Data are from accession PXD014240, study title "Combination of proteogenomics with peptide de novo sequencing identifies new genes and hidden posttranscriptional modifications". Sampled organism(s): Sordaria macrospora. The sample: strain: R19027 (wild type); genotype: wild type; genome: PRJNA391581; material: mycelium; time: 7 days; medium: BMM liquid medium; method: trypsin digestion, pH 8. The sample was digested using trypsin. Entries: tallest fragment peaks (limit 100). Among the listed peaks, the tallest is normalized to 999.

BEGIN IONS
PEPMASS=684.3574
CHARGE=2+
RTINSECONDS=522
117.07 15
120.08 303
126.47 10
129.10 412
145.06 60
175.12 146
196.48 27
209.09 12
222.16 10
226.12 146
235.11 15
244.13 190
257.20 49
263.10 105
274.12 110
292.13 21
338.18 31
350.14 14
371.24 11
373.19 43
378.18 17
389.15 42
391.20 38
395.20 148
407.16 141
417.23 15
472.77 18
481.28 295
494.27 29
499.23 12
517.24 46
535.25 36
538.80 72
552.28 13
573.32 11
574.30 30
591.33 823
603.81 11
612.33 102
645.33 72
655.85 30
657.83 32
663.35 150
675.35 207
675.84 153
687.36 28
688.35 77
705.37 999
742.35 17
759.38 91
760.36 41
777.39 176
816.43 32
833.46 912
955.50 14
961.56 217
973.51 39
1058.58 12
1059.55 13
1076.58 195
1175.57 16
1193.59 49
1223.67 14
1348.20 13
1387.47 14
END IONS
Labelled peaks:
175.12,y1
338.18,y2
395.20,y3
494.27,y4
591.33,y5
705.37,y6
833.46,y7
417.23,y7^2
961.56,y8
481.28,y8^2
1076.58,y9
538.80,y9^2
612.33,y10^2
655.85,y11^2
145.06,b2
292.13,b3
407.16,b4
535.25,b5
663.35,b6
777.39,b7
973.51,b9
1193.59,b11
378.18,y3-NH3
574.30,y5-NH3
688.35,y6-NH3
816.43,y7-NH3
472.77,y8-NH3^2
1058.58,y9-H2O
1059.55,y9-NH3
603.81,y10-NH3^2
274.12,b3-H2O
389.15,b4-H2O
517.24,b5-H2O
645.33,b6-H2O
759.38,b7-H2O
760.36,b7-NH3
955.50,b9-H2O
117.07,a2
675.35,prec-H2O^2
675.84,prec-NH3^2
235.11,int SF
244.13,int DK
257.20,int KK
263.10,int FD
350.14,int SFD
371.24,int KKN
391.20,int FDK
120.08,Imm-F
Peptide: GSFDKKNPVGYR
P(correct): 99%
Chemical formula: C61H94N18O18
Precursor mass error: +0.7 ppm
Bond coverage: 11 of 11
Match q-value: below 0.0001
Organism: Sordaria macrospora